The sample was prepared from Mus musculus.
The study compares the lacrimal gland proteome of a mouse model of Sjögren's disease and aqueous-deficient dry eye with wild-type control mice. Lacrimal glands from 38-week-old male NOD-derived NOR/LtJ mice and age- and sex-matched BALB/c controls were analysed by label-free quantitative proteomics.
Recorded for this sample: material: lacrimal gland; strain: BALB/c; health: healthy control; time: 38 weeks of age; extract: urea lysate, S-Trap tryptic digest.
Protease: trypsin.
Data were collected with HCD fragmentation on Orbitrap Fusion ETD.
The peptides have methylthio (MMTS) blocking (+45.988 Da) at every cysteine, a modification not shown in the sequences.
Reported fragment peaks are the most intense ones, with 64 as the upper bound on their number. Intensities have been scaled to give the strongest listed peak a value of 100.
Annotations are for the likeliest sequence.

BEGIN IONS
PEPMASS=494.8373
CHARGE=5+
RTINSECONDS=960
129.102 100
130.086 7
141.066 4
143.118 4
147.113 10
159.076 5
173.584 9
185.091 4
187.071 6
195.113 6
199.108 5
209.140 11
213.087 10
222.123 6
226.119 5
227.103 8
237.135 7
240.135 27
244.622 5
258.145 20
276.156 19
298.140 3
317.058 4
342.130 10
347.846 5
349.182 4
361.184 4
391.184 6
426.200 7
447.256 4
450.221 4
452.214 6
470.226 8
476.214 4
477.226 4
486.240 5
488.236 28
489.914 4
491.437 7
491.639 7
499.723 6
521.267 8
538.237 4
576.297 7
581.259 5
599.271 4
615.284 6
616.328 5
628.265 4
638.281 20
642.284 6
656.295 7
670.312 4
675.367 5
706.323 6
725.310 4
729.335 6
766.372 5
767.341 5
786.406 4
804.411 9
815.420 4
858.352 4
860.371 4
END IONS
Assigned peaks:
  147.113 y1
  276.156 y2
  391.184 y3
  488.236 y4
  244.622 y4^2
  616.328 y5
  815.420 y7
  521.267 y9^2
  347.846 y9^3
  187.071 b2
  656.295 b6
  477.226 b13^3
  129.102 y1-H2O
  130.086 y1-NH3
  258.145 y2-H2O
  470.226 y4-H2O
  576.297 y10-H2O^2
  426.200 b4-H2O
  638.281 b6-H2O
  642.284 b12-H2O^2
  706.323 b13-H2O^2
  159.076 a2
  491.437 precursor-NH3^5
  298.140 internal PEA
  342.130 internal PDE
  599.271 internal PDEKE
  491.639 precursor-NH3^5+i
Putative peptide: EGEKPDEKESGDKPEAQKPN[Deamidated]EK - highly likely, 90%
Formula: C102H164N28O43 | Monoisotopic mass: 2469.1507 Da | Share of listed intensity explained: 60% | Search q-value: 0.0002 | Protein: Hypoxia up-regulated protein 1 (Hyou1, Q9JKR6) | Residues: 648-669 | Protein's organism: Mus musculus | Neutral mass: 2469.150 Da | Order not fixed by the main ion series: E1-G2, E3-D6, E7-K13, P14-E15, A16-Q17